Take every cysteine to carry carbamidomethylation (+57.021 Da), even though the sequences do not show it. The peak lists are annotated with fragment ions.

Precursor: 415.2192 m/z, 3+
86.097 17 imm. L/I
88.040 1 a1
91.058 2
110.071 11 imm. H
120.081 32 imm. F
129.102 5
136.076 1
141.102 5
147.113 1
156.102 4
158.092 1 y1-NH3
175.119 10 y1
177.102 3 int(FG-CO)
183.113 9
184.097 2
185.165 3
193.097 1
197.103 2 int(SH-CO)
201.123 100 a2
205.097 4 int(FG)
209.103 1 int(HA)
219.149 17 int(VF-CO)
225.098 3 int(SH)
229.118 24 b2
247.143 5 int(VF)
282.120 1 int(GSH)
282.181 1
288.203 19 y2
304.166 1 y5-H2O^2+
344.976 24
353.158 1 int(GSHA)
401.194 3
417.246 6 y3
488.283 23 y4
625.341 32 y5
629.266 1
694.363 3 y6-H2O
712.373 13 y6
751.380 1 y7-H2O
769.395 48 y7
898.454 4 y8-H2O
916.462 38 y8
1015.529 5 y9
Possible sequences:
- DLVFGSHAELR	99%
Formula: C55H86N16O17 | Theoretical neutral mass: 1242.6357 Da | Error: +0.1 ppm | Matched intensity: 87% | Bonds covered: 9 of 10 | Observed mass: 1242.636 Da | Termini: one end was not made by the enzyme

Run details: The sample was sourced from Verticillium dahliae JR2. Sample details: strain: JR2; material: mycelium; medium: simulated xylem medium; time: 2 days; extract: GFP pull-down eluate. The sample was digested using trypsin. For these measurements the instrument was Q Exactive HF. These are deconvoluted peaks, so an ion of higher charge, the precursor included, can appear at its 1+ m/z.